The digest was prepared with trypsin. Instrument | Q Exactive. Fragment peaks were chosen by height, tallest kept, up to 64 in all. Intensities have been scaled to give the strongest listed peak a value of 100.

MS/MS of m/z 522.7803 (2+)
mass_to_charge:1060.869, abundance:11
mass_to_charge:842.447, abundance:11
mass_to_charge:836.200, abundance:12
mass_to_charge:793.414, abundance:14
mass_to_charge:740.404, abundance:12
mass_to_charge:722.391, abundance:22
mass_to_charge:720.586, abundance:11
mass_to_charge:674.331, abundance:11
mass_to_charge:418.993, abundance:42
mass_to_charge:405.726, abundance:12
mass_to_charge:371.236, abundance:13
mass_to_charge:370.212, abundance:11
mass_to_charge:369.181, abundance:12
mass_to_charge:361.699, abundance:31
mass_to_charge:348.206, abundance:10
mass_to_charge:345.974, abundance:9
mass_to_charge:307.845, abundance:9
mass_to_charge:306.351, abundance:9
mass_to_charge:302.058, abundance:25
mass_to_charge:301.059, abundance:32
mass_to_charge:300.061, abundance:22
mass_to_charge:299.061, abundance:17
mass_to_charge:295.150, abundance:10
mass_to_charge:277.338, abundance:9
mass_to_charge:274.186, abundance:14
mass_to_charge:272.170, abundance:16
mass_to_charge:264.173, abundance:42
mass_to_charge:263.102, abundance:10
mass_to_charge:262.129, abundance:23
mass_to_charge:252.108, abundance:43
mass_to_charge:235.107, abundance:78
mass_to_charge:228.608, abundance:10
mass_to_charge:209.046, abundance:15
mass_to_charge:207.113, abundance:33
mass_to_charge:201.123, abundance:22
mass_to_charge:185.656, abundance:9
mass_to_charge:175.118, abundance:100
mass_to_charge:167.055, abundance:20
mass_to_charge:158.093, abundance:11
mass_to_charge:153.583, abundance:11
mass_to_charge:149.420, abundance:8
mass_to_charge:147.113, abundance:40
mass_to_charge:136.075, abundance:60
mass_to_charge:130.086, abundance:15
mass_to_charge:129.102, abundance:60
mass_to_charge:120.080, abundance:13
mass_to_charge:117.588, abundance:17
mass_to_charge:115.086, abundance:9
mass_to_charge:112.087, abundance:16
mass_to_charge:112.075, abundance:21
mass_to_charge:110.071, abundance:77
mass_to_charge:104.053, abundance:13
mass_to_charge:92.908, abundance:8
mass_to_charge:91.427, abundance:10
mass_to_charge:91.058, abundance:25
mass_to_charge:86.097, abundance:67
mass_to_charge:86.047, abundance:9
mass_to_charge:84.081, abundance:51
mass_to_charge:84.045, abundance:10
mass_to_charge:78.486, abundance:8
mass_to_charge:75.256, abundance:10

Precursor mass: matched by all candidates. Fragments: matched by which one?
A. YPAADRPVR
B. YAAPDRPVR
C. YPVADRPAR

B
A count of matched b and y ions gives 5 for A, 7 for B and 1 for C.

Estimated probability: 0.99
Identified fragments: 175.118 = y1, 274.186 = y2, 371.236 = y3, 264.173 = y4^2, 370.212 = y6^2, 405.726 = y7^2, 235.107 = b2, 158.093 = y1-NH3, 722.391 = y6-NH3, 361.699 = y6-NH3^2, 207.113 = a2, 112.087 = immonium R-NH3, 136.075 = immonium Y